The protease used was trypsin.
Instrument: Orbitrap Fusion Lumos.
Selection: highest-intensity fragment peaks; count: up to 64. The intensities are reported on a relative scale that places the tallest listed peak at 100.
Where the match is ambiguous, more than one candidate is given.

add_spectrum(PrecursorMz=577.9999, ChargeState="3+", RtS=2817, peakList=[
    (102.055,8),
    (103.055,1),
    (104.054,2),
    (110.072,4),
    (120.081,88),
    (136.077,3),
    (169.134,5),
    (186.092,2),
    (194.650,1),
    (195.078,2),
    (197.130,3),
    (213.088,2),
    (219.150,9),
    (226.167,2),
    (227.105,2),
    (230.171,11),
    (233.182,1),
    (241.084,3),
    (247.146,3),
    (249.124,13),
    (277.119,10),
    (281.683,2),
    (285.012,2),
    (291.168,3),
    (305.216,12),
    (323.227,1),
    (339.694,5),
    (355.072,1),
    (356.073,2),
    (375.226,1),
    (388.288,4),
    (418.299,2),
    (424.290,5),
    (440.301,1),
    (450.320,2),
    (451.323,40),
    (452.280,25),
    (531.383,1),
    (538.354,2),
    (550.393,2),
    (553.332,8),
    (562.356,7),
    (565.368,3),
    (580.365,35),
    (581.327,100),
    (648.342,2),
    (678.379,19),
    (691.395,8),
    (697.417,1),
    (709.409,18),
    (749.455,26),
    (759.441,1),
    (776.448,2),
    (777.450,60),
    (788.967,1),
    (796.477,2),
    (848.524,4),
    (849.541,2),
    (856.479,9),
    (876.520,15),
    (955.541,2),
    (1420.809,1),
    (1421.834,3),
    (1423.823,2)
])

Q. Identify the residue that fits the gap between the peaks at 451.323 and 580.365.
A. The match is glutamate (E): gap 129.042, residue mass 129.043.

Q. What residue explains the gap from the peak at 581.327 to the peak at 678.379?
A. The residue mass of proline (P) is 97.053, which matches the gap of 97.052.

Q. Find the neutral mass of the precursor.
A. Using (m/z − 1.00728) × 3, the mass is 1730.978 Da.

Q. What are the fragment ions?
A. y1 at 451.32 | y1^2 at 226.17 | y2 at 580.37 | y3 at 709.41 | y4 at 856.48 | y5 at 955.54 | b1 at 452.28 | b2 at 581.33 | b3 at 678.38 | b4 at 777.45 | b5 at 876.52 | y2-18 at 562.36 | y2-18^2 at 281.68 | y3-18 at 691.40 | b4-18 at 759.44 | a1 at 424.29 | a2 at 553.33 | a4 at 749.46 | a5 at 848.52 | internal PV-28 at 169.13 | internal PV at 197.13 | internal VF-28 at 219.15 | internal EP at 227.11 | internal VF at 247.15 | internal FE-28 at 249.12 | internal FE at 277.12 | immonium E at 102.06 | immonium F at 120.08 | tag ion at 305.22

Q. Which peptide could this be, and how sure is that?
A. [+304.2071]-FEPVVFEEK[+304.2071] [99%]

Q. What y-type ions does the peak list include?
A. y1, y2, y3, y4 and y5.

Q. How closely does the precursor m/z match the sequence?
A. Using the theoretical m/z of 577.9986, one obtains an error of +2.2 ppm.

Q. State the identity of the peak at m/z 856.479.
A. The peak at m/z 856.479 is assigned to y4, which represents the last 4 residues (FEEK), charge 1+.

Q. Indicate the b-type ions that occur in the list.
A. b1, b2, b3, b4 and b5.